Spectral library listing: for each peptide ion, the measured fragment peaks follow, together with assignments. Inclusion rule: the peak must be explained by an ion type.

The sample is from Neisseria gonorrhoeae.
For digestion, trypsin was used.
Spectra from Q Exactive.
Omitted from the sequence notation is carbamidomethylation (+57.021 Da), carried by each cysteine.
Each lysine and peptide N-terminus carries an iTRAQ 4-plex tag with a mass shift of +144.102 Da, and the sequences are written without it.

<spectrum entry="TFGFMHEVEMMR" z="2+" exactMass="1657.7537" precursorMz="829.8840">
<Mz>110.0716 120.0811 145.1090 175.1191 218.1625 246.1573 437.2026 450.2482 569.3255 597.3160 665.3066 728.3572 794.3482 931.4144 994.4548 1062.4445 1209.5267 1222.5767 1266.5496 1413.6241</Mz>
<relInt>0.320 0.163 1.000 0.528 0.364 0.267 0.180 0.214 0.299 0.400 0.295 0.247 0.225 0.525 0.295 0.257 0.189 0.204 0.498 0.731</relInt>
<annotation>"H immonium" "F immonium" "intact tag" "y1" "a1" "b1" "y3" "b3" "a4" "b4" "y5" "b5" "y6" "y7" "b7" "y8" "y9" "b9" "y10" "y11"</annotation>
</spectrum>
Match confidence: 0.99